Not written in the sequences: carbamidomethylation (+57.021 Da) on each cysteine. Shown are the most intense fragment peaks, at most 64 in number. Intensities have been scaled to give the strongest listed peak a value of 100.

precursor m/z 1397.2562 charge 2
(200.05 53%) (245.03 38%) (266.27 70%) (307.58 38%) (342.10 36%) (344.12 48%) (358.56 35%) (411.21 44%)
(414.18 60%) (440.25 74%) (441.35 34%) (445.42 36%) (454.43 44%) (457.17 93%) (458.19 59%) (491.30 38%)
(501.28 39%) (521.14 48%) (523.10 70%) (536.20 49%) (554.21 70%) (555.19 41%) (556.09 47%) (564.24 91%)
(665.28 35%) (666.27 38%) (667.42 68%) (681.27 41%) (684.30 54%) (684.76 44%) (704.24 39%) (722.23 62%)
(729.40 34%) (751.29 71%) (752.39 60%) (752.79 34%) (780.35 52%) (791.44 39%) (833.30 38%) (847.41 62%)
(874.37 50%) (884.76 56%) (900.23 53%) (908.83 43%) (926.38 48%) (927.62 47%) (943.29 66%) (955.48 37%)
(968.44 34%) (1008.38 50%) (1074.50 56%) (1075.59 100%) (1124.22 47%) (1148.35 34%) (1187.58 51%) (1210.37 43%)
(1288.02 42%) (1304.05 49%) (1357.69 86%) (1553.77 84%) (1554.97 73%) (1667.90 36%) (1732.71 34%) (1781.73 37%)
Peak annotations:
245.03 b2
344.12 b3
457.17 b4
554.21 b5-NH3
666.27 b6-H2O
684.30 b6
780.35 b7-NH3
847.41 y8
926.38 b8
1074.50 y10
1187.58 y11
1357.69 y13
1553.77 y15
1667.90 y16
Assignment: EDVLNIIEAENPVGIIVQFGGQTPLK
Est. probability: 99%
Runners-up: none close
PTMs: none; Formula: C126H205N31O40; Calculated mass: 2792.4960 Da; Mass error: +0.7 ppm; Intensity explained: 25%; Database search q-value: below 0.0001; Species: Trichodesmium erythraeum; Neutral mass: 2792.498 Da

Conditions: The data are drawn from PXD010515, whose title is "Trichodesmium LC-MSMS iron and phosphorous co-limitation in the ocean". In terms of species, the sample is from Trichodesmium erythraeum IMS101. Protease: trypsin. Recorded on Orbitrap Fusion. Fragment m/z values are accurate only to about 0.5.